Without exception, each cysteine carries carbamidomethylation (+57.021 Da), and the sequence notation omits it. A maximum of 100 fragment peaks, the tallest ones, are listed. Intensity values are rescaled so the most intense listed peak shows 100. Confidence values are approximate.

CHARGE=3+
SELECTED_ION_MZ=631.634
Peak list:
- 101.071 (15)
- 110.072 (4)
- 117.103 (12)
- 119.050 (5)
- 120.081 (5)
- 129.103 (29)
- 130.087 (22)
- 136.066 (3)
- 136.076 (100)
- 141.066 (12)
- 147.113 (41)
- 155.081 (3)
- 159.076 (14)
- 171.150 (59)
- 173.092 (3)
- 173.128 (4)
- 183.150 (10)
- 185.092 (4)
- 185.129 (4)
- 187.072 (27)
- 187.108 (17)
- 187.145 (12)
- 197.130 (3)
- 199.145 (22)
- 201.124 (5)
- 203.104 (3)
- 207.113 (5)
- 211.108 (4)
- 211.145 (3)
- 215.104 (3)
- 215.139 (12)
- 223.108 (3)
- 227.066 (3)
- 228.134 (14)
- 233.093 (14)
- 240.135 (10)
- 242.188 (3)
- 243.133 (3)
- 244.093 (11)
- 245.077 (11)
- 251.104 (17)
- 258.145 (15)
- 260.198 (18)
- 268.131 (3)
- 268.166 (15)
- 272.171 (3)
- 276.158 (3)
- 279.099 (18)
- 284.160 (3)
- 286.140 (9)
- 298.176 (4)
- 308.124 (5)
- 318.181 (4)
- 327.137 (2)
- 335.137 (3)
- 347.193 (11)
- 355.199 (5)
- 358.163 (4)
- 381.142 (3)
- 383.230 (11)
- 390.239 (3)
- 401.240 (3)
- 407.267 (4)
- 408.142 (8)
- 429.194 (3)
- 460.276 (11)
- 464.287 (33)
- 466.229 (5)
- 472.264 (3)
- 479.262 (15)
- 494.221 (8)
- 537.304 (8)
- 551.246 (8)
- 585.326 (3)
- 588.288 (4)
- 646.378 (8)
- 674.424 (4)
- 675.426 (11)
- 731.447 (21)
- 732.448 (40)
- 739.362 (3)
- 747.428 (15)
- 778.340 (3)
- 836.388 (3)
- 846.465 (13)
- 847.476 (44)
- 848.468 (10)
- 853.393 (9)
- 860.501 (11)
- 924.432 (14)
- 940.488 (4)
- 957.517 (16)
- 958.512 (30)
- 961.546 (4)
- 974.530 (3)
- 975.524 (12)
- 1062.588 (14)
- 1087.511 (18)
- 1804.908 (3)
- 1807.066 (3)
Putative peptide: YDELATLYANSDFKDK (prob. 99%)
Modifications: none
Calculated mass: 1891.8840 Da
Intensity explained: 28%
Source protein: Protein disulfide-isomerase (NCU09223, Q7S399)
Protein's organism: Neurospora crassa
Identified fragments: 136.08 (immonium Y) | 147.11 (y1) | 129.10 (y1-H2O) | 130.09 (y1-NH3) | 1087.51 (y9) | 279.10 (b2) | 251.10 (a2) | 187.11 (y3-NH3^2) | 924.43 (y8) | 853.39 (y7) | 408.14 (b3) | 537.30 (y4) | 120.08 (immonium F) | 358.16 (internal DEL) | 390.24 (y3) | 739.36 (y6) | 836.39 (y7-NH3)

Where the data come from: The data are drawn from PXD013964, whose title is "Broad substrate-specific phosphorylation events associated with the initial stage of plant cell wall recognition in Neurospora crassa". Derived from Neurospora crassa. Sample details: strain: FGSC 2489; genotype: wild type; medium: Vogel's salts, pre-grown on 2% sucrose; treatment: cellobiose; dose: 0.5%; time: 2 minute. Proteolysis: trypsin. The instrument in this experiment was Q Exactive.